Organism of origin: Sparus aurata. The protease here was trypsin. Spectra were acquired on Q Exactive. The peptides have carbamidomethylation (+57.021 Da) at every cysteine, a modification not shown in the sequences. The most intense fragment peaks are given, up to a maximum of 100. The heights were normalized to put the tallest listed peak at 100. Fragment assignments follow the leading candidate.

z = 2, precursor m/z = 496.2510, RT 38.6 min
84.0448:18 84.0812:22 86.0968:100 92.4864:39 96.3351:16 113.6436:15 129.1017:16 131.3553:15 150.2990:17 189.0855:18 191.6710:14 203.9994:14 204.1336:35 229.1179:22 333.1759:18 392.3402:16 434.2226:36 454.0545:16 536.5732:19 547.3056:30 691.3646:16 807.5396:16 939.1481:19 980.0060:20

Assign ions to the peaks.
ion	m/z
y2 +GK	204.1336
y3 +E	333.1759
y4 +T	434.2226
y5 +L	547.3056
y1-18	129.1017
a2	189.0855
int. LD	229.1179
imm(E-18)	84.0448
imm(K-17)	84.0812
imm(L/I)	86.0968

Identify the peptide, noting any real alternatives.
1. ESLDLTEGK (0.99)

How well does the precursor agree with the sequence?
Calculation gives m/z 496.2508, hence an error of +0.5 ppm.

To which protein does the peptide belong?
Complement C3-like (LOC115582874, A0A671YQN5), residues 1587 to 1595; it is shared, with other genes numbering 2.

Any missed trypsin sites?
The peptide contains none.